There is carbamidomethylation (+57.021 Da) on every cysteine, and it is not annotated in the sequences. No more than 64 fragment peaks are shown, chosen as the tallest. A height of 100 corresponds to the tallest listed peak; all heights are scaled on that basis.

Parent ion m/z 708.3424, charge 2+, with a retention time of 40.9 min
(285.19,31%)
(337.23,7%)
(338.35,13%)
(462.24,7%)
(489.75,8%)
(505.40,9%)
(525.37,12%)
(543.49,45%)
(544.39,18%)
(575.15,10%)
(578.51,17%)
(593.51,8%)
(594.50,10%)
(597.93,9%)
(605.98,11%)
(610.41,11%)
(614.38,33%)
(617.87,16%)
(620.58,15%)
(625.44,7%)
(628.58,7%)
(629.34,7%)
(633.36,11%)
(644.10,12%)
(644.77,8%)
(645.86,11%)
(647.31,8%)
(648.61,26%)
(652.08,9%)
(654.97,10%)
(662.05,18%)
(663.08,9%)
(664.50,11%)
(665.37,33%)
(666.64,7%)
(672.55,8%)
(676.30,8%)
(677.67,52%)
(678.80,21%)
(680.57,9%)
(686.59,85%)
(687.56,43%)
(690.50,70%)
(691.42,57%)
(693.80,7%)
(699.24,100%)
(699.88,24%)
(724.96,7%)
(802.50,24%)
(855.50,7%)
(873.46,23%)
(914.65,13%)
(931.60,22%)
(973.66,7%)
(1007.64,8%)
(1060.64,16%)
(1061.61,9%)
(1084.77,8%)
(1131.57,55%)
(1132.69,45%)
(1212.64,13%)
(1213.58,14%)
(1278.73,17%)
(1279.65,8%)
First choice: HFAEETSAPLEGK (prob. 99%)
Modifications: none
Elemental formula: C62H94N16O22
Monoisotopic mass: 1414.6729 Da
Share of listed intensity explained: 39%
From protein: Coenzyme A biosynthesis bifunctional protein CoaBC (coaBC, O35033)
Residues: 178-190
Taxon: Bacillus subtilis
Observed mass: 1414.670 Da
Residues whose order the peaks leave open: T6-A8, P9-E11, G12-K13
Ion assignments: 543.49 = y5, 802.50 = y8, 931.60 = y9, 1060.64 = y10, 1131.57 = y11, 1278.73 = y12, 285.19 = b2, 873.46 = b8, 1212.64 = b11, 525.37 = y5-H2O, 338.35 = b3-H2O, 855.50 = b8-H2O, 614.38 = b5 or y6, 699.24 = prec-H2O++, 544.39 = y5 M+1, 1061.61 = y10 M+1, 1132.69 = y11 M+1, 1279.65 = y12 M+1

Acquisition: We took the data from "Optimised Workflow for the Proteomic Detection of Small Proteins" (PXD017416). The biological material was derived from Bacillus subtilis subsp. subtilis str. 168. Experimental condition: strain: 168 trp+; material: cells; extract: Lys-C digest; method: LTQ Orbitrap Elite, CID. Fragmentation was carried out by CID. Fragment tolerance: 0.5 m/z.